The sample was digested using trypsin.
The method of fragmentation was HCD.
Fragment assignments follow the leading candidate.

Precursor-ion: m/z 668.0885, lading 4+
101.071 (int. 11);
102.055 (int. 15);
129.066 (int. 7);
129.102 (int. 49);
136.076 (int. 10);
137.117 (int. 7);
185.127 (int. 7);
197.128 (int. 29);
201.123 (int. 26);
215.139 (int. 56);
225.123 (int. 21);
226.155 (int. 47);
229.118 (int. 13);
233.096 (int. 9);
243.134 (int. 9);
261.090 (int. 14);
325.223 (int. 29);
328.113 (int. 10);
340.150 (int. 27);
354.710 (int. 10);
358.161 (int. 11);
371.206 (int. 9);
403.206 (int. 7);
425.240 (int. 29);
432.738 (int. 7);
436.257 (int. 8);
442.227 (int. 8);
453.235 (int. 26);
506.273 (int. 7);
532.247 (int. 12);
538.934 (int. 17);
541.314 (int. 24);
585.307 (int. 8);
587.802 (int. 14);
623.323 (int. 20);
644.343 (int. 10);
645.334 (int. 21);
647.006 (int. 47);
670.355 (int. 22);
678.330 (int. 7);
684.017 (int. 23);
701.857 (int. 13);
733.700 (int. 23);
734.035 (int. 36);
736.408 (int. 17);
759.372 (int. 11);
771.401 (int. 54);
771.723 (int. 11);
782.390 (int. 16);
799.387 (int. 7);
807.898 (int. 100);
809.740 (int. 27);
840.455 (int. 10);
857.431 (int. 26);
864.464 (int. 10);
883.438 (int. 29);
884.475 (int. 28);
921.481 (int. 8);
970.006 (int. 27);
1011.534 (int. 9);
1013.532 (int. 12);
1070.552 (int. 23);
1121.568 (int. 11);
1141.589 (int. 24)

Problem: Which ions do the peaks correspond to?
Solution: 102.055 a1 | 136.076 immonium Y | 197.128 internal-VP | 201.123 internal-LD-CO | 215.139 a2 | 225.123 b2-H2O | 226.155 internal-PK | 229.118 internal-LD | 233.096 internal-ME-CO | 243.134 b2 | 261.090 internal-ME | 325.223 internal-PKV | 328.113 internal-PDD | 340.150 b3-H2O | 358.161 b3 | 403.206 y3 | 442.227 y7++ | 453.235 b4-H2O | 506.273 y8++ | 532.247 y4 | 538.934 y13+++ | 587.802 y9++ | 644.343 y10++ | 645.334 y5 | 647.006 y16+++ | 701.857 y11++ | 733.700 y18+++ | 734.035 y18+++ M+1 | 759.372 y12++ | 771.401 y19+++ | 782.390 y6 | 799.387 y13-NH3++ | 807.898 y13++ | 809.740 y20+++ | 857.431 y14++ | 883.438 y7 | 921.481 y15++ | 970.006 y16++ | 1011.534 y8

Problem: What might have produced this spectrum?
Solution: ELDIMEPKVPDDIYKTHLENNR (very strong, 99%)

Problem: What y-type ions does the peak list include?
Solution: y3, y4, y5, y6, y7, y8, y9, y10, y11, y12, y13, y14, y15, y16, y18, y19 and y20.

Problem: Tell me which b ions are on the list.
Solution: b2 and b3.

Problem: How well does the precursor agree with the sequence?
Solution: The computed m/z is 668.0864; the error is therefore +3.1 ppm.